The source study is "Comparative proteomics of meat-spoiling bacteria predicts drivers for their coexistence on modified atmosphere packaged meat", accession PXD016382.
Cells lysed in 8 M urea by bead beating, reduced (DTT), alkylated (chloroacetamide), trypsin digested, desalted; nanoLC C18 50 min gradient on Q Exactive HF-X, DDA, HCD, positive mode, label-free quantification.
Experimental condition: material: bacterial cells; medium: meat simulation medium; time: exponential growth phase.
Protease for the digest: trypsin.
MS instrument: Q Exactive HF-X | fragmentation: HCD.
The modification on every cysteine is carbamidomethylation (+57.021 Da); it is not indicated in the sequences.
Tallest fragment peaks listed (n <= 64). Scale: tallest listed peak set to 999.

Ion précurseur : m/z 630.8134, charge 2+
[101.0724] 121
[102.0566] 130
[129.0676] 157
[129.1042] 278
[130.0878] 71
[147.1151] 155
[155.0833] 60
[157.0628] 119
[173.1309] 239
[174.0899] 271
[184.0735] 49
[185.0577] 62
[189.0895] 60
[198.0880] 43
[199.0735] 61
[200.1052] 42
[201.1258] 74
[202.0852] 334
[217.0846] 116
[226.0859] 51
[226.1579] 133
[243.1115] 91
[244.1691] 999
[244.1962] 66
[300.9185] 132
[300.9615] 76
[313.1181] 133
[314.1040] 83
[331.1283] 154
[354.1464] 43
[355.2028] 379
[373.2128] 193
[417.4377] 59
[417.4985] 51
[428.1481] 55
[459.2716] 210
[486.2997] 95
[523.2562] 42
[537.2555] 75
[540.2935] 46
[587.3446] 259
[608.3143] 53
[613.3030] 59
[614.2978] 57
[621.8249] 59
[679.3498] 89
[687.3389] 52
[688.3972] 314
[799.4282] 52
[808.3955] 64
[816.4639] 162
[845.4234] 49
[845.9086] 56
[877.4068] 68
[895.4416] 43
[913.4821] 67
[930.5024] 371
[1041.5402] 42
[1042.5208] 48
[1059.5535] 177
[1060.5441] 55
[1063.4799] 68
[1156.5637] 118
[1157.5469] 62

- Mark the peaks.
    147.1151 y1
  244.1691 y2
  373.2128 y3
  486.2997 y4
  587.3446 y5
  688.3972 y6
  816.4639 y7
  930.5024 y8
  1059.5535 y9
  202.0852 b2
  331.1283 b3
  129.1042 y1-H2O
  130.0878 y1-NH3
  226.1579 y2-H2O
  355.2028 y3-H2O
  799.4282 y7-NH3
  913.4821 y8-NH3
  1041.5402 y9-H2O
  1042.5208 y9-NH3
  184.0735 b2-H2O
  185.0577 b2-NH3
  313.1181 b3-H2O
  314.1040 b3-NH3
  428.1481 b4-NH3
  174.0899 a2
  189.0895 int SE-CO
  199.0735 int SE-H2O
  217.0846 int SE
  243.1115 int NQ
  101.0724 immonium Q
  102.0566 immonium E

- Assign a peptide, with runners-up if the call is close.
  NSENQTTIEPK
Estimated probability: 99%

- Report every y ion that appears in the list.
  y1, y2, y3, y4, y5, y6, y7, y8 and y9.

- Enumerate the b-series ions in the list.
  b2 and b3.

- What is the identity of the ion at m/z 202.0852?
  m/z 202.0852 is assigned as b2, that is, the first 2 residues (NS), charge 1+.

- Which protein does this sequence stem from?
  FMN-binding protein (RAK27_11255, A0AAW9KAP3, Carnobacterium maltaromaticum), residues 28 to 38.